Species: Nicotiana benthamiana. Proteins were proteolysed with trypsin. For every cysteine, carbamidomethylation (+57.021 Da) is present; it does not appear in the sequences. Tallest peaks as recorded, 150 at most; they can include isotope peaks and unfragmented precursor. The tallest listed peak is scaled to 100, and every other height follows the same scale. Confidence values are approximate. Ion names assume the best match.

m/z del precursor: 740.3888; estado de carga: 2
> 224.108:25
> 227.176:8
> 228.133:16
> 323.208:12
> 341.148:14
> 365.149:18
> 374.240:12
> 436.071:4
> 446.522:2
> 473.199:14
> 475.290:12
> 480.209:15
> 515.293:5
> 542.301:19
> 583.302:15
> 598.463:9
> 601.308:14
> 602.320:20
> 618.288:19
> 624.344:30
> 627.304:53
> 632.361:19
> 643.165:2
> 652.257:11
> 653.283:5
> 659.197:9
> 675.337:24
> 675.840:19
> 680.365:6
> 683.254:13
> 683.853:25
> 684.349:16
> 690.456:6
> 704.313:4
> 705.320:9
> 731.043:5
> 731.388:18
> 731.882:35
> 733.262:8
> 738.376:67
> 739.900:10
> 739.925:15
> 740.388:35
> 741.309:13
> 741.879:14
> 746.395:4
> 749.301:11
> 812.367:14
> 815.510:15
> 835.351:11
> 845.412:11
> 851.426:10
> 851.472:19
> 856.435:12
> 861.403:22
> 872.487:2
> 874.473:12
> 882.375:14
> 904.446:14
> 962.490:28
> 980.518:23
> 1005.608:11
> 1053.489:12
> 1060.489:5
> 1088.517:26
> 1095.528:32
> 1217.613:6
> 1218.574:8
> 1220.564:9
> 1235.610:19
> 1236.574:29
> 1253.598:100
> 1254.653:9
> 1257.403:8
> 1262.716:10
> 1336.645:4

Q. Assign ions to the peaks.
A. 227.176 [b2] | 228.133 [internal-LN] | 374.240 [y3] | 618.288 [y11-H2O^2] | 624.344 [y5] | 627.304 [y11^2] | 675.337 [y12-NH3^2] | 675.840 [y12-NH3^2 isotope] | 683.853 [y12^2] | 684.349 [y12^2 isotope] | 731.388 [precursor-H2O^2] | 731.882 [precursor-NH3^2] | 738.376 [y6] | 740.388 [precursor^2] | 851.472 [y7] | 856.435 [b8] | 962.490 [y8-H2O] | 980.518 [y8] | 1088.517 [b10-H2O] | 1095.528 [y9] | 1235.610 [y11-H2O] | 1236.574 [y11-NH3] | 1253.598 [y11]

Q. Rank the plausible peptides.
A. ILGTDELNSYLNK - 99%